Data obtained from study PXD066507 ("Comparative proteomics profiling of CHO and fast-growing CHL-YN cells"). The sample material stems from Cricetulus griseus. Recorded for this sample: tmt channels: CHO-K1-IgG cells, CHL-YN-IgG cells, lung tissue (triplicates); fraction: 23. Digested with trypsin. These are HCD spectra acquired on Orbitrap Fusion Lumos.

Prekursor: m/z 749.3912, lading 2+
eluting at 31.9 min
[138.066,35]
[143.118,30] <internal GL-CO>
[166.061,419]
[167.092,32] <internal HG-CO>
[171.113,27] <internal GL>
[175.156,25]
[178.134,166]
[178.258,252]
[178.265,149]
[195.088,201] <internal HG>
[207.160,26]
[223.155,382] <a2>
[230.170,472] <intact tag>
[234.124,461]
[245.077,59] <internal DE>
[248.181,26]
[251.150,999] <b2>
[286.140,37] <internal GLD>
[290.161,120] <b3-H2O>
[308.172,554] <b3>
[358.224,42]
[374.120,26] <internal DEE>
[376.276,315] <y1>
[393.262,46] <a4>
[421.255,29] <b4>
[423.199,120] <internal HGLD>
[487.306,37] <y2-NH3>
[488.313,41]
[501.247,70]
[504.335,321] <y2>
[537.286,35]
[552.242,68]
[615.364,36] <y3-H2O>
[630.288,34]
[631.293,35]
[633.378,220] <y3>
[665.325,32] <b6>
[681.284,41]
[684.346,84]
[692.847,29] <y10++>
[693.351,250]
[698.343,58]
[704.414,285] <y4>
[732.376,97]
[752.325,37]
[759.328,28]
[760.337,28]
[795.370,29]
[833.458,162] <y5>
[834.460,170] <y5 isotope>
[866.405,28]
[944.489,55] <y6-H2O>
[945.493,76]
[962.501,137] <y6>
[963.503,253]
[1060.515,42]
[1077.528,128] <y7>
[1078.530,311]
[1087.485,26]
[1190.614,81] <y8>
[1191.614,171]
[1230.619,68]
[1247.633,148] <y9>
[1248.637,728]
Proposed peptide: LHGLDEEAEQK[TMT6plex]
Confidence: 0.99
PTMs: a TMT 6/10/11-plex tag on K11 | Calculated mass: 1496.7674 Da | Mass error: +0.3 ppm | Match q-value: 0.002 | Order taken from the database: none